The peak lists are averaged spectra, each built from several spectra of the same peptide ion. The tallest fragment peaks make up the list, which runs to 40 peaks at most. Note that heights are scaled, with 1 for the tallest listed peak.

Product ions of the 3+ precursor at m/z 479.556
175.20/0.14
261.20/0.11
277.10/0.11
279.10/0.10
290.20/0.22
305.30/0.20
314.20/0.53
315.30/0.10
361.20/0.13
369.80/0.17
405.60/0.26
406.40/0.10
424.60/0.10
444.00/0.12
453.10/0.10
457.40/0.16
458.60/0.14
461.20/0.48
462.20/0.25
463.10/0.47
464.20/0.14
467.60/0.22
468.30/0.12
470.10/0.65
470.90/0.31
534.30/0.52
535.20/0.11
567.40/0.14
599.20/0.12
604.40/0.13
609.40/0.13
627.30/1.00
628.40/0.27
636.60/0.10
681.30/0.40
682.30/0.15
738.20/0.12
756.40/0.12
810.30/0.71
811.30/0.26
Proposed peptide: AKNGAANASNM(ox)ESR
Confidence: very likely, 90%
Calculated mass: 1435.6474 Da
Intensity explained: 40%
Protein: Inner centromere protein pic1 (pic1, Q1MTN3)
Protein's organism: Schizosaccharomyces pombe
Peak labels: {"175.20": "y1 +R", "810.30": "y7", "405.60": "y7++", "463.10": "y8++ +N", "627.30": "b7", "305.30": "b7-H2O++", "314.20": "b3 or b7++", "628.40": "b7 M+1", "811.30": "y7 M+1"}

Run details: The analysed material came from Schizosaccharomyces pombe. Fragmentation by CID. Fragment tolerance: 0.5 m/z.